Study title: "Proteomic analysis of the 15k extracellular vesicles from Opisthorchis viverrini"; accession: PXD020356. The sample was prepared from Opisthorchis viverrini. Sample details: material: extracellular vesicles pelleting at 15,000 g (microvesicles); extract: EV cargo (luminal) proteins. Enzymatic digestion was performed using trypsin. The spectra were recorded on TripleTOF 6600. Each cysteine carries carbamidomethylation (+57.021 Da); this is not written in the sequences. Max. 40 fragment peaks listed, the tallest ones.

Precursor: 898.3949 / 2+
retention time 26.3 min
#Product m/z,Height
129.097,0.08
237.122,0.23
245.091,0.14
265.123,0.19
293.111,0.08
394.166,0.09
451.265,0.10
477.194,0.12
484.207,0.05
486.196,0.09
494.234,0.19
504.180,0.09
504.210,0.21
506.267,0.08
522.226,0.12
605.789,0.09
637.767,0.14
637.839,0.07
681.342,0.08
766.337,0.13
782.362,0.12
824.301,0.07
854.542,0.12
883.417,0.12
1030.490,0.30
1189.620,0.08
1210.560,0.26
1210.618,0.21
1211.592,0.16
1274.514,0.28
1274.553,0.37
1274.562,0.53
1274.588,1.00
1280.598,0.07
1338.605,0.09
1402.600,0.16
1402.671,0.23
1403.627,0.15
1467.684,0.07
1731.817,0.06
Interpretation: TYEGAPM(ox)FTTDDYLR
Probability: 99%
Chemical formula: C79H114N18O28S
Error: -1.0 ppm
Explained intensity: 32%
Backbone bonds with an ion: 7 of 14
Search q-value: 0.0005
Source protein: Calpain family cysteine protease (T265_14214, A0A074ZHY8)
Ions assigned: a2 (237.122); b2 (265.123); b3 (394.166); y3 (451.265); b5-H2O (504.210); b5 (522.226); y13^2+ (766.337); y6 (782.362); y7 (883.417); y8 (1030.490); y10 (1274.562); y13-CH4SO (1467.684)